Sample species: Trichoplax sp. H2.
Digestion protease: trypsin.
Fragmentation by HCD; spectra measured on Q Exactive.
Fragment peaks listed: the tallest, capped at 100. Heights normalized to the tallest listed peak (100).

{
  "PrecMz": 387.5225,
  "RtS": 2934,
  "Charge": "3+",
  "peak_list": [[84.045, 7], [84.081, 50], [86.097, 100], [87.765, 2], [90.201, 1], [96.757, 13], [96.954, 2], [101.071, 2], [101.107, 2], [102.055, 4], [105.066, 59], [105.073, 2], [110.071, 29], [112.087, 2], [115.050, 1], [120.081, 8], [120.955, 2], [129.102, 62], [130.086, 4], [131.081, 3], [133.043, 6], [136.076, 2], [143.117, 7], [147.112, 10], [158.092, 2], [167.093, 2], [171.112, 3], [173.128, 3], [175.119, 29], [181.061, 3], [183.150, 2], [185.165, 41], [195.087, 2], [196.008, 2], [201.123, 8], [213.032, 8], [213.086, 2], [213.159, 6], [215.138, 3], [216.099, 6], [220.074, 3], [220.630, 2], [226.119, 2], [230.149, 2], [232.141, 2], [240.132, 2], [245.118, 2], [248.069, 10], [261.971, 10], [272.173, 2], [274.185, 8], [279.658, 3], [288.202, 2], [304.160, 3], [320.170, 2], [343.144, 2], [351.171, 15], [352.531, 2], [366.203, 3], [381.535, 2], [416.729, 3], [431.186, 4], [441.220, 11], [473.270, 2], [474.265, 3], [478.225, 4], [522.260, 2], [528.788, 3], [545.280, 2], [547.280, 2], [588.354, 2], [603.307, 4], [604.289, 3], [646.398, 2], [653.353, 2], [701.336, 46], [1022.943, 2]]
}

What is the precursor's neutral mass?
The expression (m/z − 1.00728) × 3 evaluates to 1159.546 Da.

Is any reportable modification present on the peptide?
Yes, the peptide is modified: carbamidomethylation on C4.

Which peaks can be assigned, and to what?
| m/z | ion |
|---|---|
| 175.119 | y1 +R |
| 304.160 | y2 +E |
| 441.220 | y3 +H |
| 701.336 | y5 +PY |
| 351.171 | y5++ |
| 431.186 | y6++ +C(cam) |
| 213.159 | b2 +VI |
| 158.092 | y1-NH3 |
| 185.165 | a2 |
| 173.128 | int. IS-CO |
| 201.123 | int. IS |
| 220.074 | int. SC(cam)-CO |
| 248.069 | int. SC(cam) |
| 84.045 | imm E-H2O |
| 86.097 | imm L/I |
| 102.055 | imm E |
| 110.071 | imm H |
| 112.087 | imm R-NH3 |
| 133.043 | imm C(cam) |
| 136.076 | imm Y |

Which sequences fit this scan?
{"VISC(cam)PYHER": "99%"}

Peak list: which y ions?
y1, y2, y3, y5 and y6.

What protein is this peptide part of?
RNA helicase (TRIADDRAFT_55752, B3RVR9, Trichoplax adhaerens), residues 279 to 287.

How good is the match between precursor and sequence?
m/z calculated: 387.5221. Resulting error: +1.1 ppm.